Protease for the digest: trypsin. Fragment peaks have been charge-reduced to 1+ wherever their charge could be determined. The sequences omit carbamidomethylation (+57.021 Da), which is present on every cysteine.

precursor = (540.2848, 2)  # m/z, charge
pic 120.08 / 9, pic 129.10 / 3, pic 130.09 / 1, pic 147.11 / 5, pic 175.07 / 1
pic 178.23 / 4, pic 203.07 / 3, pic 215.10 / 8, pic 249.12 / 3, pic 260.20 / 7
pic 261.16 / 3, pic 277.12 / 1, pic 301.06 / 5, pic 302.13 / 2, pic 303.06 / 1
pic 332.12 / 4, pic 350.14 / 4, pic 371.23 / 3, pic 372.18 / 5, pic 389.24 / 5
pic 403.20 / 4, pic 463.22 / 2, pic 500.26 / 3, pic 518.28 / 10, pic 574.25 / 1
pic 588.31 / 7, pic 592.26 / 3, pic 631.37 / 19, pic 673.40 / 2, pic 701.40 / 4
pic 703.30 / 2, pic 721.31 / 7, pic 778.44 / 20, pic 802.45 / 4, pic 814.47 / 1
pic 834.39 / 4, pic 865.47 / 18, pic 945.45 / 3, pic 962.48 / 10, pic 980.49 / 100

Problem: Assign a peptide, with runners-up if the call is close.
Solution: VN(deam)SFLEELK 0.99

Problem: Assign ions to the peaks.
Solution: y1 at 147.11 | y2 at 260.20 | y3 at 389.24 | y4 at 518.28 | y5 at 631.37 | y6 at 778.44 | y7 at 865.47 | y8 at 980.49 | b2 at 215.10 | b3 at 302.13 | y1-H2O at 129.10 | y1-NH3 at 130.09 | y3-H2O at 371.23 | y8-H2O at 962.48 | internal-N(deam)S-CO at 175.07 | internal-N(deam)S at 203.07 | internal-FL at 261.16 | internal-N(deam)SF-H2O at 332.12 | internal-N(deam)SF at 350.14 | internal-LEE at 372.18 | internal-N(deam)SFL at 463.22 | Imm-F at 120.08

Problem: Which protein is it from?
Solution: SFRICE_009650 (SFRICE_009650, A0A2H1WV81, Spodoptera frugiperda), residues 690 to 698; the same sequence is also encoded elsewhere (other genes: 2).

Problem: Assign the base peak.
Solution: You are looking at y8 at m/z 980.49, which corresponds to the last 8 residues (NSFLEELK), charge 1+.

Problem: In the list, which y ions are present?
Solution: y1, y2, y3, y4, y5, y6, y7 and y8.

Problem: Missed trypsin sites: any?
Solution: Zero.